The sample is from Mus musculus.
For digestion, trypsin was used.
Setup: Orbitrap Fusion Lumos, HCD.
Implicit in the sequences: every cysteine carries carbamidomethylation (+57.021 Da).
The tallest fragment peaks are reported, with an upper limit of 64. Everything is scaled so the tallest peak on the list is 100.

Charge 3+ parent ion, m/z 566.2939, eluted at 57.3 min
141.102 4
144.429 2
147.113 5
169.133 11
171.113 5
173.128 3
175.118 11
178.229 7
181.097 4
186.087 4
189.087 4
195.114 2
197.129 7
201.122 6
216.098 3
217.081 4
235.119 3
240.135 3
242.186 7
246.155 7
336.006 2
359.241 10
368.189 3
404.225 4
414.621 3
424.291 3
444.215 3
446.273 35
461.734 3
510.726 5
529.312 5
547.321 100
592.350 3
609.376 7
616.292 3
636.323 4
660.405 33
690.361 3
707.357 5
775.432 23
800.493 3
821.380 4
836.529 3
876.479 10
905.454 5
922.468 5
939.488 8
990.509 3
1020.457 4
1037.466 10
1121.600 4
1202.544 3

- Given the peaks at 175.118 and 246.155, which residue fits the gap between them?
  The spacing comes out at 71.037. That corresponds to alanine (A), residue mass 71.037.

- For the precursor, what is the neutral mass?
  By the relation M = (m/z − 1.00728) × 3, M is 1695.860 Da.

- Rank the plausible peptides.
  LKS(ph)LNANTDITSLAR
Assignment confidence: secure

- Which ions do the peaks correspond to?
  * 173.128 = int(SL-CO)
* 175.118 = y1
* 186.087 = int(NA)
* 189.087 = int(TS)
* 201.122 = int(SL)
* 216.098 = int(NT)
* 217.081 = int(TD)
* 242.186 = b2
* 246.155 = y2
* 359.241 = y3
* 424.291 = b4-H3PO4
* 446.273 = y4
* 510.726 = b9-NH3²⁺
* 529.312 = y5-H2O
* 547.321 = y5
* 609.376 = b6-H3PO4
* 660.405 = y6
* 707.357 = b6
* 775.432 = y7
* 876.479 = y8
* 939.488 = b9-H3PO4
* 1037.466 = b9

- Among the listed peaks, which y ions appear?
  y1, y2, y3, y4, y5, y6, y7 and y8.